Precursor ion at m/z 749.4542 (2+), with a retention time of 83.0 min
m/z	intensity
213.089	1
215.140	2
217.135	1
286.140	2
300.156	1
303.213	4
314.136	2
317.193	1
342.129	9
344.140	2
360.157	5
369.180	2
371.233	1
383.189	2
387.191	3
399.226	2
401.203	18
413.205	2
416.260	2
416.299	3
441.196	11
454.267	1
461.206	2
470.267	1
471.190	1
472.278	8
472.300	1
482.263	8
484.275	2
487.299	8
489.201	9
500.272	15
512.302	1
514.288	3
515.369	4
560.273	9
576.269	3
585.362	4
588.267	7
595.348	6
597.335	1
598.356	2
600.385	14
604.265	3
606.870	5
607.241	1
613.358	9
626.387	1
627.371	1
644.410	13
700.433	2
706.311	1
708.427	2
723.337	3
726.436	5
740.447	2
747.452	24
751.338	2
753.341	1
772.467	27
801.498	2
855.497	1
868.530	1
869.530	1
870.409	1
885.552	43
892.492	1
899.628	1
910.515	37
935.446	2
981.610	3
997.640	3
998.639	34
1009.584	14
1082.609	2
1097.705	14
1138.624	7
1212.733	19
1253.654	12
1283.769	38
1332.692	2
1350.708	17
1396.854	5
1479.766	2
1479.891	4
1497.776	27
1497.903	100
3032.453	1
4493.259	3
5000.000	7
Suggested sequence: TLADVIIQEVIKR
Probability correct: 99%
Also possible: nothing close
Elemental formula: C67H120N18O20 | Monoisotopic mass: 1496.8926 Da | Matched intensity: 58% | Precursor neutral mass: 1496.894 Da | Order taken from the database: K12-R13
Annotation: 215.140 (b2), 286.140 (ADV internal), 300.156 (LAD internal), 303.213 (y2), 383.189 (b4-H2O), 399.226 (LADV internal), 401.203 (b4), 416.299 (y3), 472.278 (a5), 482.263 (b5-H2O), 484.275 (IIQE internal), 500.272 (b5), 515.369 (y4), 585.362 (a6), 595.348 (b6-H2O), 598.356 (y10-NH3++), 606.870 (y10++), 613.358 (b6), 644.410 (y5), 708.427 (b7-H2O), 726.436 (b7), 740.447 (prec-H2O++), 772.467 (y6), 868.530 (y7-NH3), 885.552 (y7), 981.610 (y8-NH3), 998.639 (y8), 1082.609 (b10), 1097.705 (y9), 1212.733 (y10), 1283.769 (y11), 1396.854 (y12), 1497.903 (prec)

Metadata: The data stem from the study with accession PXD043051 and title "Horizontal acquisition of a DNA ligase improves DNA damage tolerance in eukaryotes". Species: Adineta vaga. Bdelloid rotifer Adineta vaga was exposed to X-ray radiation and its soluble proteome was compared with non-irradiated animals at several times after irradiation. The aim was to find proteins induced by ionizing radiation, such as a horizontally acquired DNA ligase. Sample conditions: material: whole animal soluble protein extract. Proteolytic enzyme: trypsin. The peptides were measured on timsTOF Pro.